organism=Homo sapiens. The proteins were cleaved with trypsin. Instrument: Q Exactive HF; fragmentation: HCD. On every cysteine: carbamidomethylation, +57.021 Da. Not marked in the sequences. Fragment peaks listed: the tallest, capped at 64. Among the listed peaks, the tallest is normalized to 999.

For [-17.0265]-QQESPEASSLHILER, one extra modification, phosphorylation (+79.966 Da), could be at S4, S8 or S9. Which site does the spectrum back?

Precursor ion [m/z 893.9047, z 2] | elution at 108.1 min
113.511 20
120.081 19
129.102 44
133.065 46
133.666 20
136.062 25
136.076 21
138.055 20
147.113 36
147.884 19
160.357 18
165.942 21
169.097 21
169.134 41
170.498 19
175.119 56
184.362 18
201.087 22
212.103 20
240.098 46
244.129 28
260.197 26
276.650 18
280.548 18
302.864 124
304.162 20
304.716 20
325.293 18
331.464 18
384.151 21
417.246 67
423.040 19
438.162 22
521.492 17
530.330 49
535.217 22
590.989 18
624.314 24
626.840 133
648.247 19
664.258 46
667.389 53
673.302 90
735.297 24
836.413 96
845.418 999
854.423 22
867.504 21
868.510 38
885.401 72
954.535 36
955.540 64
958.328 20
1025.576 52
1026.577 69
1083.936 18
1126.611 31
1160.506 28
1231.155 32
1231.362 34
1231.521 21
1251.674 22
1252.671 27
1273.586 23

Evidence: y8 at 954.535, y9 at 1025.576 and y11 at 1251.674. Fits S4. Does not fit S8. Agreement with y8 at 954.535, y9 at 1025.576 and y11 at 1251.674 is found for S4 but not for S9. Site assignment: S4 ([-17.0265]-QQES[+79.9663]PEASSLHILER).

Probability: 99%
Peaks accounted for: 417.246 = y3 | 175.119 = y1 | 667.389 = y5 | 1025.576 = y9 | 530.330 = y4 | 664.258 = b6-98 | 240.098 = b2 | 954.535 = y8 | 1252.671 = y11 isotope | 735.297 = b7-98 | 535.217 = b5-98 | 438.162 = b4-98 | 1251.674 = y11 | 867.504 = y7 | 304.162 = y2 | 212.103 = a2